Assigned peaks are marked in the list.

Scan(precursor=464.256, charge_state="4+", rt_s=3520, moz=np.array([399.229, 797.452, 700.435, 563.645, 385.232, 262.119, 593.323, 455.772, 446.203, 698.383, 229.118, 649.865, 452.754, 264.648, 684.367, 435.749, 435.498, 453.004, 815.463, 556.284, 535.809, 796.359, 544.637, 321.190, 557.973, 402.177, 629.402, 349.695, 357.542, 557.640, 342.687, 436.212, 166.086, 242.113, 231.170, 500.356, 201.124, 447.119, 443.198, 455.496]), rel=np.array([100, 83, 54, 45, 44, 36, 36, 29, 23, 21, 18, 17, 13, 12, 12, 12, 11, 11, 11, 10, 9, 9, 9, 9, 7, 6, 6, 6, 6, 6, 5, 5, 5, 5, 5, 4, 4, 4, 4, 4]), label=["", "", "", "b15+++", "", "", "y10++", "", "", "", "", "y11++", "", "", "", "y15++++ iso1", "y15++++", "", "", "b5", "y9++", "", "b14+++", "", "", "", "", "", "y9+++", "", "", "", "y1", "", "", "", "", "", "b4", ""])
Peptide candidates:
#1 DGRNILDHAKLREIGF, 0.90
PTMs: none
Formula: C81H132N26O24
Cleavages seen: 7 of 15
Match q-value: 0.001
Order taken from the database: G2-N4, H8-I14

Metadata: The sample was sourced from Chlamydomonas reinhardtii. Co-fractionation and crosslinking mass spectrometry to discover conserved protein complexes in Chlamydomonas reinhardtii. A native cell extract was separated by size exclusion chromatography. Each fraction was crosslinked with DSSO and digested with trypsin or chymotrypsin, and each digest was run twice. The protease here was chymotrypsin. Instrument: Orbitrap Fusion Lumos, CID.